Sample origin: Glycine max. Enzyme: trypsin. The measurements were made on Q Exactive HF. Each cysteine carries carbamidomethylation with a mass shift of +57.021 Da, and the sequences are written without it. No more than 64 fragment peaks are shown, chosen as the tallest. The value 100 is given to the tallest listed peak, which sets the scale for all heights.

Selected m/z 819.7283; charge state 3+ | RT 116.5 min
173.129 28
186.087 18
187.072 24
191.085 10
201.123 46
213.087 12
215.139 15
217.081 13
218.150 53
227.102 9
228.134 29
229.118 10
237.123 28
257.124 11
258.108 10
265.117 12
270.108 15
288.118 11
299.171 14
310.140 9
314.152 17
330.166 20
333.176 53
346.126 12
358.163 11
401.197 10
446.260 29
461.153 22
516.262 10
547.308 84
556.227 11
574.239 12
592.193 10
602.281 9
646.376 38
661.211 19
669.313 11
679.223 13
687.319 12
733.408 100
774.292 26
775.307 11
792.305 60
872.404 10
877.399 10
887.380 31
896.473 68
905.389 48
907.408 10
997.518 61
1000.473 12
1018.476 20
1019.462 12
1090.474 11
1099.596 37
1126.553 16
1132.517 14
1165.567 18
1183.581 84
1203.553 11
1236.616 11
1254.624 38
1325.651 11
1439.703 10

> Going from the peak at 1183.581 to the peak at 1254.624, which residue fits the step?
The gap equals 71.043 and corresponds to alanine (A), which has a residue mass of 71.037.

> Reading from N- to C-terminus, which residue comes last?
That is lysine (K).

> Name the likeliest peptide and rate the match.
ISMSEEDLLNAAGETYSVTLDAK
How sure: 99%

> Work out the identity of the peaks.
y7 733.408, y5 547.308, y11 1183.581, y8 896.473, y9 997.518, b7 792.305, y2 218.150, y3 333.176, b8 905.389, b2 201.123, y6 646.376, y12 1254.624, b8-H2O 887.380, LN internal 228.134, y4 446.260, a2 173.129, TY-CO internal 237.123, b7-H2O 774.292, GE internal 187.072, SEED internal 461.153, TLD internal 330.166, b9 1018.476, y11-H2O 1165.567, NA internal 186.087, b3-H2O 314.152, y10 1126.553, GET-H2O internal 270.108, TL internal 215.139, b10 1132.517, LNA internal 299.171, SE internal 217.081, b9-H2O 1000.473, SEE internal 346.126, TY internal 265.117, b11 1203.553, EDL internal 358.163, NAA internal 257.124, GET internal 288.118, y12-H2O 1236.616, y13 1325.651, DL internal 229.118, AGE internal 258.108, a8 877.399, y14 1439.703

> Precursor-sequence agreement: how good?
Error +0.1 ppm vs. calculated m/z 819.7282.

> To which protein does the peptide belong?
Plastocyanin (LOC100499708, C6SVR0), residues 123 to 145.